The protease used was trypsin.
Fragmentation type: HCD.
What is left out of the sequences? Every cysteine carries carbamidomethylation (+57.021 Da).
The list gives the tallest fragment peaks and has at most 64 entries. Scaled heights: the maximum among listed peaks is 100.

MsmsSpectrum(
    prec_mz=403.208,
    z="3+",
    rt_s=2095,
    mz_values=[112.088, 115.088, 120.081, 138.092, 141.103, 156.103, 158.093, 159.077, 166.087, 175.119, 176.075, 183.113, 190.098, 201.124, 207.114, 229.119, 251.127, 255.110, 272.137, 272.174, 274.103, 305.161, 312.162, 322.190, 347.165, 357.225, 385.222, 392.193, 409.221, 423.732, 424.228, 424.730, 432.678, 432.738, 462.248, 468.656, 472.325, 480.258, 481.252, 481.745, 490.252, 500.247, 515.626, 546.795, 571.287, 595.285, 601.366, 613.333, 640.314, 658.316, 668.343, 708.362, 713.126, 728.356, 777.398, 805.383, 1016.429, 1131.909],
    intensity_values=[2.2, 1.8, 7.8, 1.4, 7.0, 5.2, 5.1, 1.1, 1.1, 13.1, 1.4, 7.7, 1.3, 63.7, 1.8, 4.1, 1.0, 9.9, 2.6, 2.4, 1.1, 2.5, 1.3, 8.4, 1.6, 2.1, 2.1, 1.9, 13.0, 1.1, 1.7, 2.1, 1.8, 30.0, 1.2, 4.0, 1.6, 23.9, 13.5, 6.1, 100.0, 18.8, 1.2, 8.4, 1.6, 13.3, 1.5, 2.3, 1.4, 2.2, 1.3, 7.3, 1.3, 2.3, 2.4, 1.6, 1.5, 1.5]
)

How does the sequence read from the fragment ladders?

Precursor m/z = 403.208, charge = 3+, neutral mass = 1206.602 Da.

Start at 19.018 (water plus a proton) and follow the y series from the C-terminus:
y1 175.119: +156.101 = R
y2 322.190: +147.071 = F
y3 409.221: +87.031 = S
y4 480.258: +71.037 = A
y5 595.285: +115.027 = a gap consistent with D
y6 708.362: +113.077 = L/I
Step from the last y ion to MH+: 499.25 = an open gap

b series, read from the N-terminus, beginning at a proton (1.007):
b2 229.119: +228.112 = a mass that would fit D + L/I, or E + V, or M + P
b4 500.247: +271.128 = a mass that would fit D + R
b5 613.333: +113.086 = L/I
b6 728.356: +115.023 = a gap consistent with D

That gives [gap 228.112][gap 271.128]L[gap 115.023]ASFR; these steps do not settle the rest. L stands for leucine or isoleucine, which have the same mass.

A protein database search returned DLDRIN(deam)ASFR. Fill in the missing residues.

The gap of 228.112 is DL, calculated 228.111.
The gap of 271.128 is DR, calculated 271.128.
The gap of 115.023 is N(deam), calculated 115.027.
Peptide mass: 1206.599 Da (calculated).

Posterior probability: 0.99
Fragment assignments: 175.12 y1+ +R; 322.19 y2+ +F; 409.22 y3+ +S; 480.26 y4+ +A; 595.29 y5+ +N(deam); 708.36 y6+ +I; 432.74 y7++ +R; 490.25 y8++ +D; 546.80 y9++ +L; 229.12 b2+ +DL; 500.25 b4+ +DR; 613.33 b5+ +I; 728.36 b6+ +N(deam); 158.09 y1-NH3+; 305.16 y2-NH3+; 392.19 y3-NH3+; 462.25 y4-H2O+; 423.73 y7-H2O++; 424.23 y7-NH3++; 481.25 y8-H2O++; 201.12 a2+; 159.08 int(AS); 272.14 int(DR); 274.10 int(N(deam)AS); 385.22 int(LDR); 112.09 imm R-NH3; 120.08 imm F